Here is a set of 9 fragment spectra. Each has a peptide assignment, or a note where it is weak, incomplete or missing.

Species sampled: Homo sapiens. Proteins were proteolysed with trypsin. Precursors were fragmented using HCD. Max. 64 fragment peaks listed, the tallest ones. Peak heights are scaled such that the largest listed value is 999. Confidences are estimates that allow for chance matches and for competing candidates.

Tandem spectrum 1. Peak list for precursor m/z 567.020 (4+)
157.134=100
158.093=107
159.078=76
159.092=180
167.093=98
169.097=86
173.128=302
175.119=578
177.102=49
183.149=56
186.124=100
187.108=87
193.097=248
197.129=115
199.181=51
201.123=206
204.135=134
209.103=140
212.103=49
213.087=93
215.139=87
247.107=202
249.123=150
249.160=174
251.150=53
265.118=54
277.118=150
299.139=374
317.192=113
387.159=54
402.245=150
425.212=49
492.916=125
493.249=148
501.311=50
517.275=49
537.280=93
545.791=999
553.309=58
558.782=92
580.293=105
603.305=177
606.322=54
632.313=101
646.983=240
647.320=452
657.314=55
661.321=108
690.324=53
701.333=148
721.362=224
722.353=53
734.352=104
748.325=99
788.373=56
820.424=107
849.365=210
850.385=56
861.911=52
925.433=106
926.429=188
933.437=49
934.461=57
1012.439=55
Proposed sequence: YYTVFDRDN[Deamidated]NRVGFAEAAR (highly likely, 95%)
PTMs: deamidation on N9; Formula: C100H145N29O32; Calculated mass: 2264.0610 Da; Intensity explained: 53%; Cleavages seen: 10 of 18; Neutral mass: 2264.051 Da
Peak labels: 175.119 = y1 +R | 317.192 = y3 +AA | 517.275 = y5 +AE | 721.362 = y7 +GF | 820.424 = y8 +V | 545.791 = y10^2+ +NR | 603.305 = y11^2+ +N[Deamidated] | 492.916 = y13^3+ +RD | 646.983 = y17^3+ | 701.333 = y18^3+ +Y | 158.093 = y1-17 | 647.320 = y6-17 | 537.280 = y10-17^2+ | 299.139 = a2 | 173.128 = int. TV-28 | 201.123 = int. TV | 247.107 = int. YT-18 | 265.118 = int. YT | 387.159 = int. DRD | 493.249 = y13^3+ iso1

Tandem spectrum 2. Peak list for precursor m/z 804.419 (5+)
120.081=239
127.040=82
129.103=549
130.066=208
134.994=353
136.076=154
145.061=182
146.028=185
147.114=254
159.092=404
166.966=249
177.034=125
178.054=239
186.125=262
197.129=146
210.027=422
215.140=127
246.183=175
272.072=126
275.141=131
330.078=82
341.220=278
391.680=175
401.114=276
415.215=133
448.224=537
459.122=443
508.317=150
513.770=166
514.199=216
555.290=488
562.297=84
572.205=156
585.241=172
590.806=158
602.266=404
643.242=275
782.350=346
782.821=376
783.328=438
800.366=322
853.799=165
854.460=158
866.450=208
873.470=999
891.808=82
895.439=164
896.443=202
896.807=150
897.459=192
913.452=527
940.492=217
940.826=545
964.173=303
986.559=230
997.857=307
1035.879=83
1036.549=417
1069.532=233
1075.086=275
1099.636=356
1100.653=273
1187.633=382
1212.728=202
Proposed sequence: QC[Carbamidomethyl]ELAPTLLTAMEGKPQPQQDSLMHLLIPTLFHMK with an M+1 precursor (highly likely, 85%)
PTMs: carbamidomethylation on C2; Formula: C178H290N46O51S4; Calculated mass: 4016.0396 Da; Intensity explained: 51%; Cleavages seen: 16 of 34; Neutral mass: 4017.059 Da (M+1 peak)
Peak labels: 147.114 = y1 +K | 415.215 = y3 +HM | 873.470 = y7 | 986.559 = y8 +I | 1099.636 = y9 +L | 1212.728 = y10 +L | 1075.086 = y18^2+ | 1187.633 = y20^2+ +PQ | 853.799 = y22^3+ +GK | 896.807 = y23^3+ +E | 940.492 = y24^3+ +M | 964.173 = y25^3+ +A | 997.857 = y26^3+ +T | 602.266 = b5 | 800.366 = b7 +PT | 913.452 = b8 +L | 129.103 = y1-18 | 272.072 = b2-17 | 401.114 = b3-17 | 514.199 = b4-17 | 585.241 = b5-17 | 782.350 = b7-18 | 895.439 = b8-18 | 186.125 = int. GK | 197.129 = int. TL-18 | 215.140 = int. TL | 120.081 = immonium F | 896.443 = b8-18 iso1 | 940.826 = y24^3+ iso1

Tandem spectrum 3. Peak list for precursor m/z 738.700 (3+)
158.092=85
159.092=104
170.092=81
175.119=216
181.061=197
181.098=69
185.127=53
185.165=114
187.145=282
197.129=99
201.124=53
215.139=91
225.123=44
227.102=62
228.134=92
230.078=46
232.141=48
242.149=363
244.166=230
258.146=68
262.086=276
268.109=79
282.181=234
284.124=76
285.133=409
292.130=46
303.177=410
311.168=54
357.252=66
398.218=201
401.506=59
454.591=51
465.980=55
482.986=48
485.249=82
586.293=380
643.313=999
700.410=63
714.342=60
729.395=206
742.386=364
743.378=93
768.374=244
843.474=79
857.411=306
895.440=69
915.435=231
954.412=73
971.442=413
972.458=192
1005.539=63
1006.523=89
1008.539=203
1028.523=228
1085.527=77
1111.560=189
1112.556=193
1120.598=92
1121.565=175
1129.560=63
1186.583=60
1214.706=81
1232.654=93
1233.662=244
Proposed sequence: FHISPEGFLTIN[Deamidated]DVGPADAGR (more likely than not, 65%) / FHISPEGFLTINDVGPADAGR with an M+1 precursor (less likely, 35%)
Neutral mass: 2213.078 Da
Peak labels (first sequence): 175.119 = y1 +R | 232.141 = y2 +G | 303.177 = y3 +A | 586.293 = y6 +PAD | 643.313 = y7 +G | 742.386 = y8 +V | 857.411 = y9 +D | 1085.527 = y11 +IN[Deamidated] | 1186.583 = y12 +T | 285.133 = b2 +FH | 398.218 = b3 +I | 485.249 = b4 +S | 768.374 = b7 +PEG | 915.435 = b8 +F | 1028.523 = b9 +L | 1129.560 = b10 +T | 158.092 = y1-17 | 954.412 = y10-18 | 743.378 = y15-18^2+ | 1111.560 = b10-18 | 187.145 = int. LT-28 | 197.129 = int. LT-18 | 201.124 = int. IS | 215.139 = int. LT | 227.102 = int. PE | 284.124 = int. PEG | 1112.556 = b10-18 iso1

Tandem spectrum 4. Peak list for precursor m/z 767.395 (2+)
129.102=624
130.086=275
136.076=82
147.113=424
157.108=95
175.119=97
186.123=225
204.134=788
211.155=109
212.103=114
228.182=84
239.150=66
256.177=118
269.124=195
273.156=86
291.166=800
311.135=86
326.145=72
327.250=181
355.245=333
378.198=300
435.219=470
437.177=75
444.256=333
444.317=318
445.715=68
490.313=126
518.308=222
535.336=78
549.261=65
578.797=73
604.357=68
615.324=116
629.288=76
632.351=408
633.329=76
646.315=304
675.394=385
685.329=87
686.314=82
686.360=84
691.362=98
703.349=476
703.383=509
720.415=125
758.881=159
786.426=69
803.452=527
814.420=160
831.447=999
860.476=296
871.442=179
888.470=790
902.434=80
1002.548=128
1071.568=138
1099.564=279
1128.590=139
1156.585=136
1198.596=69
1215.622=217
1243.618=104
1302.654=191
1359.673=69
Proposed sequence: RVVYNAQGPNGSSGK (almost certain, 99%)
PTMs: none; Formula: C64H104N22O22; Calculated mass: 1532.7696 Da; Intensity explained: 83%; Cleavages seen: 13 of 14; Neutral mass: 1532.775 Da
Peak labels: 147.113 = y1 +K | 204.134 = y2 +G | 291.166 = y3 +S | 378.198 = y4 +S | 435.219 = y5 +G | 549.261 = y6 +N | 646.315 = y7 +P | 902.434 = y10 +AQG | 256.177 = b2 +RV | 355.245 = b3 +V | 518.308 = b4 +Y | 632.351 = b5 +N | 703.383 = b6 +A | 831.447 = b7 +Q | 888.470 = b8 +G | 1099.564 = b10 +PN | 1156.585 = b11 +G | 578.797 = b11^2+ | 1243.618 = b12 +S | 129.102 = y1-18 | 130.086 = y1-17 | 186.123 = y2-18 | 273.156 = y3-18 | 629.288 = y7-17 | 685.329 = y8-18 | 686.314 = y8-17 | 1359.673 = y14-18 | 239.150 = b2-17 | 615.324 = b5-17 | 686.360 = b6-17 | 814.420 = b7-17 | 871.442 = b8-17 | 228.182 = a2 | 327.250 = a3 | 490.313 = a4 | 604.357 = a5 | 675.394 = a6 | 803.452 = a7 | 860.476 = a8 | 1071.568 = a10 | 1128.590 = a11 | 1215.622 = a12 | 758.881 = prec-17^2+ | 212.103 = int. PN | 269.124 = int. GPN | 326.145 = int. GPNG | 136.076 = immonium Y

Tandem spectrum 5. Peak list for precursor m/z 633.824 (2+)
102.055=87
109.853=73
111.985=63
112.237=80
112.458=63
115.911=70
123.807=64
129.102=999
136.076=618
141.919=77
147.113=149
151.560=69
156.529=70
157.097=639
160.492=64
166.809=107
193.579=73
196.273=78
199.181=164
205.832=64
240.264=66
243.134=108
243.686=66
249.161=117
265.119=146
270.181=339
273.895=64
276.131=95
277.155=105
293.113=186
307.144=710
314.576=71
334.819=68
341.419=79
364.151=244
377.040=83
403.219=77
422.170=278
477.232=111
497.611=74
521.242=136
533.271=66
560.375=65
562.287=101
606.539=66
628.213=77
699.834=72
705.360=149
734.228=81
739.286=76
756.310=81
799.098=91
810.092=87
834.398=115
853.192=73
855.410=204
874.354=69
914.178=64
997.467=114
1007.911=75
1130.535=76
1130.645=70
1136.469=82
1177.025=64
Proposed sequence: [Carbamyl]-LLYEALVDC[Carbamidomethyl]K (almost certain, 99%)
PTMs: carbamylation on the N-terminus and carbamidomethylation on C9; Formula: C56H91N13O18S; Calculated mass: 1265.6326 Da; Intensity explained: 60%; Cleavages seen: 8 of 9; Neutral mass: 1265.633 Da
Peak labels: 147.113 = y1 +K | 307.144 = y2 +C[Carbamidomethyl] | 422.170 = y3 +D | 521.242 = y4 +V | 705.360 = y6 +AL | 834.398 = y7 +E | 997.467 = y8 +Y | 157.097 = b1 +[Carbamyl]-L | 270.181 = b2 +L | 562.287 = b4 +YE | 129.102 = a1 | 249.161 = int. LY-28 | 265.119 = int. YE-28 | 277.155 = int. LY | 293.113 = int. YE | 364.151 = int. YEA | 477.232 = int. LYEA | 102.055 = immonium E | 136.076 = immonium Y

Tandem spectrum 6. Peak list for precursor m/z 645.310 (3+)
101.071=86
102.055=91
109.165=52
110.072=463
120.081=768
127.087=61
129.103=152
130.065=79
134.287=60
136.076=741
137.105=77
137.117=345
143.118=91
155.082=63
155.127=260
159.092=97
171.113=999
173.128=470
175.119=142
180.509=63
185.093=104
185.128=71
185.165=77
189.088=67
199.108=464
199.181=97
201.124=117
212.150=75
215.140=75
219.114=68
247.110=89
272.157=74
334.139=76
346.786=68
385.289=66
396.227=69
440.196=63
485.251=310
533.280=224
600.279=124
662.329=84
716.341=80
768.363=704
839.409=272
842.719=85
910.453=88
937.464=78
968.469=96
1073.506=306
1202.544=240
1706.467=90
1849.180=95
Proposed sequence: TPPGLQHEYAAPADYFR with an M+1 precursor (more likely than not, 80%) / TPPGLQ[Deamidated]HEYAAPADYFR (less likely, 10%)
Neutral mass: 1932.908 Da (M+1 peak)
Peak labels (first sequence): 175.119 = y1 +R | 485.251 = y3 +YF | 600.279 = y4 +D | 768.363 = y6 +PA | 839.409 = y7 +A | 910.453 = y8 +A | 1073.506 = y9 +Y | 1202.544 = y10 +E | 199.108 = b2 +TP | 171.113 = a2 | 127.087 = int. PG-28 | 155.082 = int. PG | 396.227 = int. PGLQ | 533.280 = int. PGLQH | 662.329 = int. PGLQHE | 101.071 = immonium Q | 102.055 = immonium E | 110.072 = immonium H | 120.081 = immonium F | 136.076 = immonium Y

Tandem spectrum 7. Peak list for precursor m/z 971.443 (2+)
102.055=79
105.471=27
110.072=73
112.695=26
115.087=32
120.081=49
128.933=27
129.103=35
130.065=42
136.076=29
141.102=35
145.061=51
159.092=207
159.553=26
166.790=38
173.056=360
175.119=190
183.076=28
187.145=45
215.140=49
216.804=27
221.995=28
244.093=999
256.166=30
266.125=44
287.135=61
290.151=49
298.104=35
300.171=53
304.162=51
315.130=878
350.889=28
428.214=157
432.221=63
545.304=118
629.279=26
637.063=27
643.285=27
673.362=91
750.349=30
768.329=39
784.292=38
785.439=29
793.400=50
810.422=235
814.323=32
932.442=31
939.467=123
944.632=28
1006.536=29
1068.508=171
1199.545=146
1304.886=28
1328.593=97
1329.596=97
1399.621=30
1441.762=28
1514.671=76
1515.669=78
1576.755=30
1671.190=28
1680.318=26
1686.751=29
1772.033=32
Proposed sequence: [Carbamyl]-EAALWEMEEHQLQER (almost certain, 99%)
PTMs: carbamylation on the N-terminus; Formula: C82H124N24O29S; Calculated mass: 1940.8687 Da; Intensity explained: 79%; Cleavages seen: 14 of 14; Neutral mass: 1940.871 Da
Peak labels: 175.119 = y1 +R | 304.162 = y2 +E | 432.221 = y3 +Q | 545.304 = y4 +L | 673.362 = y5 +Q | 810.422 = y6 +H | 939.467 = y7 +E | 1068.508 = y8 +E | 1199.545 = y9 +M | 1328.593 = y10 +E | 1514.671 = y11 +W | 173.056 = b1 +[Carbamyl]-E | 244.093 = b2 +A | 315.130 = b3 +A | 428.214 = b4 +L | 793.400 = y6-17 | 145.061 = a1 | 287.135 = a3 | 256.166 = int. AAL | 266.125 = int. HQ | 300.171 = int. LW | 102.055 = immonium E | 110.072 = immonium H | 159.092 = immonium W | 1329.596 = y10 iso1 | 1515.669 = y11 iso1

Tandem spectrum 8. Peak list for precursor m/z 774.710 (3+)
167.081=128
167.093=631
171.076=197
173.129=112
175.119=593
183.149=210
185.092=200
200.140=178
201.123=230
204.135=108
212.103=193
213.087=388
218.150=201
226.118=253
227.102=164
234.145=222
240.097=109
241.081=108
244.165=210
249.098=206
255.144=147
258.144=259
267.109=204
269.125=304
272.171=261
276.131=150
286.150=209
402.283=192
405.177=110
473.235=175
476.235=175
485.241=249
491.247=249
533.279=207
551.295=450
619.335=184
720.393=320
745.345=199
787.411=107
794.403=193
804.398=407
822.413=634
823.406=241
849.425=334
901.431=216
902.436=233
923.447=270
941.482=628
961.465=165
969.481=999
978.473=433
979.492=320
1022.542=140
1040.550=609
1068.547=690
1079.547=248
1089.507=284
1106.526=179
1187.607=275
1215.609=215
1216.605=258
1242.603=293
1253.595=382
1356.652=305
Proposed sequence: ERPPAPSSFVFQEETKEQSK with an M+1 precursor (highly likely, 90%)
PTMs: none; Formula: C102H157N27O35; Calculated mass: 2320.1335 Da; Intensity explained: 54%; Cleavages seen: 12 of 19; Neutral mass: 2321.108 Da (M+1 peak)
Peak labels: 234.145 = y2 +SK | 491.247 = y4 +EQ | 619.335 = y5 +K | 720.393 = y6 +T | 849.425 = y7 +E | 978.473 = y8 +E | 1106.526 = y9 +Q | 1253.595 = y10 +F | 286.150 = b2 +ER | 551.295 = b5 +PPA | 822.413 = b8 +PSS | 969.481 = b9 +F | 485.241 = b9^2+ | 1068.547 = b10 +V | 1215.609 = b11 +F | 473.235 = y4-18 | 961.465 = y8-17 | 1089.507 = y9-17 | 269.125 = b2-17 | 533.279 = b5-18 | 804.398 = b8-18 | 476.235 = b9-18^2+ | 941.482 = a9 | 1040.550 = a10 | 167.081 = int. PS-18 | 185.092 = int. PS | 258.144 = int. KE | 405.177 = int. FQE | 1216.605 = b11 iso1

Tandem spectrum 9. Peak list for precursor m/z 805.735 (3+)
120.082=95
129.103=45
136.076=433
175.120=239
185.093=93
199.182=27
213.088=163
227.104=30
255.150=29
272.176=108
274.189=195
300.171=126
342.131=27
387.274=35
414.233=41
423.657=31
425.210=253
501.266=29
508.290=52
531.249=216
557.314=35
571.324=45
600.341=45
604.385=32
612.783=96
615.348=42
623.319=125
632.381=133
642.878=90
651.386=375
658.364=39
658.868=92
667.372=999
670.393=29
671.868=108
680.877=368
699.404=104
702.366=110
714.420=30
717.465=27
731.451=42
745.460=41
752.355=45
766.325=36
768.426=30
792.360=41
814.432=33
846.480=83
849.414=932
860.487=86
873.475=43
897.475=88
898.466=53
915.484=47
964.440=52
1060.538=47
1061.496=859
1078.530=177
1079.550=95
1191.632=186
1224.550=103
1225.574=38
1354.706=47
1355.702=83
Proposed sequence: KDAVSVVDTYLYPDPEDVFSR (almost certain, 99%)
PTMs: none; Formula: C109H163N25O37; Calculated mass: 2414.1642 Da; Intensity explained: 53%; Cleavages seen: 14 of 20; Neutral mass: 2414.183 Da
Peak labels: 175.120 = y1 +R | 508.290 = y4 +VFS | 623.319 = y5 +D | 752.355 = y6 +E | 849.414 = y7 +P | 425.210 = y7^2+ | 964.440 = y8 +D | 1061.496 = y9 +P | 531.249 = y9^2+ | 1224.550 = y10 +Y | 612.783 = y10^2+ | 414.233 = b4 | 501.266 = b5 +S | 600.341 = b6 +V | 699.404 = b7 +V | 814.432 = b8 +D | 915.484 = b9 +T | 1191.632 = b11 +YL | 1354.706 = b12 +Y | 227.104 = b2-17 | 897.475 = b9-18 | 898.466 = b9-17 | 1060.538 = b10-18 | 185.093 = int. PD-28 | 213.088 = int. PD | 342.131 = int. DPE | 120.082 = immonium F | 136.076 = immonium Y